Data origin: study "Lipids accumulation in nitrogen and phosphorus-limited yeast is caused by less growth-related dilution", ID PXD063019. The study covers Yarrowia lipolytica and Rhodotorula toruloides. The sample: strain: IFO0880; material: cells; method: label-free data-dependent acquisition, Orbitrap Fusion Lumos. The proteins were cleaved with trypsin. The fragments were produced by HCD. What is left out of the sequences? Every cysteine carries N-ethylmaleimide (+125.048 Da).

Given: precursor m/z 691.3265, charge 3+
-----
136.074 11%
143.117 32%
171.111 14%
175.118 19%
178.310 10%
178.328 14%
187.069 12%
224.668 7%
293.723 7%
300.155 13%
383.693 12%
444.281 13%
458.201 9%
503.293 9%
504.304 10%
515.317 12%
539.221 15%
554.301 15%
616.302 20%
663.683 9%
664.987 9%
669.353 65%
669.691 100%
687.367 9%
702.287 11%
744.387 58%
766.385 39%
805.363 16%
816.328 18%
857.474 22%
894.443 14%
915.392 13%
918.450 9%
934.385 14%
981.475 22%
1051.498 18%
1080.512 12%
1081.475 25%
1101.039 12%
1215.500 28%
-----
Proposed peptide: HGESQYNVDGQIGGDAPLSK 0.90
Chemical formula: C87H134N26O33; Calculated monoisotopic mass: 2070.9607 Da; Precursor error: -1.4 ppm; Intensity explained: 37%; Bonds covered: 9 of 19; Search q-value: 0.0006; Neutral mass: 2070.958 Da; Order not fixed by the main ion series: H1-Q5, D9-Q11, G14-D15, P17-K20
Ion assignments:
y7-H2O: 669.353
y8: 744.387
b11: 1215.500
y9: 857.474
b7: 816.328
b5: 539.221
b8: 915.392
y4: 444.281
y5: 515.317
b6: 702.287
Y immonium: 136.074
y7: 687.367
b8^2: 458.201
Probable second peptide in the scan: AVEAEGQSHVPAERPEGAVTQAGVVSGAPDELHR (5+), giving b2 171.111, y1 175.118, b3 300.155, y4 554.301, y6 766.385, y8 894.443, y9 981.475